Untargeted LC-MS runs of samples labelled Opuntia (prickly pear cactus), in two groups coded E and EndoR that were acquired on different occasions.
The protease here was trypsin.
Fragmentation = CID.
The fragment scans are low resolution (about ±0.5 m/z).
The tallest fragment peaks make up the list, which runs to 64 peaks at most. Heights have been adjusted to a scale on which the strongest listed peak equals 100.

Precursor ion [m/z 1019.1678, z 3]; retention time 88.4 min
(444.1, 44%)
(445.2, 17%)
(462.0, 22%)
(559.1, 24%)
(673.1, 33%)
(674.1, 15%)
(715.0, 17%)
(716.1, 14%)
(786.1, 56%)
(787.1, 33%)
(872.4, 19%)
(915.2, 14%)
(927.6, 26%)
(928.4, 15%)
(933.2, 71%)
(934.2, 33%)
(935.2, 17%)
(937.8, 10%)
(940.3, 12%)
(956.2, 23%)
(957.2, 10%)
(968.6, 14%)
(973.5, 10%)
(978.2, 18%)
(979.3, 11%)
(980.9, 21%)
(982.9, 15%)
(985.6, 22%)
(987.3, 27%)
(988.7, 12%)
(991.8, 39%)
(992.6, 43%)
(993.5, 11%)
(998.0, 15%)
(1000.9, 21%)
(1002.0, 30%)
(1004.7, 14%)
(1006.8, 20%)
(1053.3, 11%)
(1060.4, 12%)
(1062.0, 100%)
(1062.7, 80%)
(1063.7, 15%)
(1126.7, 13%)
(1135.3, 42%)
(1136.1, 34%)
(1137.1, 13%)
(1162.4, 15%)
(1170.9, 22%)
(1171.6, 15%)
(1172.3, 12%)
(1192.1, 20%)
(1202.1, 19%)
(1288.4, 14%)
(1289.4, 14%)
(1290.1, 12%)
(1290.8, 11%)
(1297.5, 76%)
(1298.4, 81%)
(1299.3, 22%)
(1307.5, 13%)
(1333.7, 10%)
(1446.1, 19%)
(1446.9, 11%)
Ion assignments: 1062.0 [y20(2+)], 1298.4 [b14], 1297.5 [y25(2+)], 933.2 [b19(2+) or b10], 786.1 [y7 or b9], 444.1 [y4], 1135.3 [y21(2+) or b23(2+)], 673.1 [y6], 927.6 [y17(2+)], 559.1 [y5 or b6], 956.2 [y9], 462.0 [b5], 1299.3 [b14+i], 1170.9 [y22(2+)], 1192.1 [b24(2+)], 1006.8 [b20(2+)], 1446.1 [b29-H2O(2+)], 445.2 [y4+i], 674.1 [y6+i], 915.2 [b10-H2O], 1288.4 [y25-H2O(2+)], 957.2 [y9+i]
Likeliest peptide: TAFAAPGVAFPGNPFDFSAM[+15.9949]SGLLNDPSIK
P(correct): 90%
Monoisotopic mass: 3054.4797 Da
Share of listed intensity explained: 49%
Cleavages seen: 9 of 29
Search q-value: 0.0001
Measured neutral mass: 3054.482 Da
Order not shown by the fragments: T1-A5, P6-V8, A9-F10, P11-N13, F15-M20, G22-L24, N25-D26, P27-K30